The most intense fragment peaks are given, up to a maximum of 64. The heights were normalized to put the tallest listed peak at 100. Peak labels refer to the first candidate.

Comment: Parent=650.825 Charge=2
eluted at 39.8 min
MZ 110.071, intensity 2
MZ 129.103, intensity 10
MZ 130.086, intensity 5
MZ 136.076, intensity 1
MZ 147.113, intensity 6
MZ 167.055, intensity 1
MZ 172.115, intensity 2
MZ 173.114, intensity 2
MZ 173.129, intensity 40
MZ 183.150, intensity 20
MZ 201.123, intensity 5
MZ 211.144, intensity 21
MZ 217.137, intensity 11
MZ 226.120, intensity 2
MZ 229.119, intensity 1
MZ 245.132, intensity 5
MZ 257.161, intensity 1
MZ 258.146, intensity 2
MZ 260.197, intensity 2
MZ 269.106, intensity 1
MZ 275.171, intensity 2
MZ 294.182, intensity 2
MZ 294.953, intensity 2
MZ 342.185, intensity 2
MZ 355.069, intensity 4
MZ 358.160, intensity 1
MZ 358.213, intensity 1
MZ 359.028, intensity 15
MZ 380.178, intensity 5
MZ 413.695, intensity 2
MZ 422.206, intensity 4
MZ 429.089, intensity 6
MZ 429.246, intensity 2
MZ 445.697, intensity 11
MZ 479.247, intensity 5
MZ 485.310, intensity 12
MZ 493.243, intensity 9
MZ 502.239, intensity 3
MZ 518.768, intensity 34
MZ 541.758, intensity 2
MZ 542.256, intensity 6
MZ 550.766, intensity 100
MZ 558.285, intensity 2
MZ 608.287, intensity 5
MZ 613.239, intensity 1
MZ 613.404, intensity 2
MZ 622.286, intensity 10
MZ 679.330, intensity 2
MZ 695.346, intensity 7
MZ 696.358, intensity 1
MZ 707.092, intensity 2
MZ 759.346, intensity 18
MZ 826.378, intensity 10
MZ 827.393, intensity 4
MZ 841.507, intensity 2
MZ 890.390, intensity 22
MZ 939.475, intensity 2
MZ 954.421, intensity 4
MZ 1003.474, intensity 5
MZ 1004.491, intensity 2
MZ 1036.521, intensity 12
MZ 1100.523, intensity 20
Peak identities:
mz,ion
147.11,y1
275.17,y2
422.21,y3
493.24,y4
622.29,y5
759.35,y6
380.18,y6++
890.39,y7
445.70,y7++
1003.47,y8
502.24,y8++
1100.52,y9
550.77,y9++
201.12,b2
129.10,y1-H2O
130.09,y1-NH3
257.16,y2-H2O
258.15,y2-NH3
429.25,y4-CH4SO
558.29,y5-CH4SO
695.35,y6-CH4SO
413.70,y7-CH4SO++
939.48,y8-CH4SO
1036.52,y9-CH4SO
518.77,y9-CH4SO++
541.76,y9-H2O++
542.26,y9-NH3++
173.13,a2
183.15,int IP-CO
211.14,int IP
217.14,int LM-CO
245.13,int LM
269.11,int MH
342.19,int PLM
479.25,int PLMH
608.29,int PLMHE
110.07,imm H
Sequence: SIPLMHEAM[Oxidation]QK, very strong, 99%
Elemental formula: C55H93N15O17S2
Bond coverage: 9 of 10
Protein match: GRB10-interacting GYF protein 2 (GIGYF2, Q6Y7W6)
Location: 525-535
Organism: Homo sapiens
Measured neutral mass: 1299.635 Da
Order taken from the database: S1-I2

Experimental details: The sample material stems from Homo sapiens. These are HCD spectra.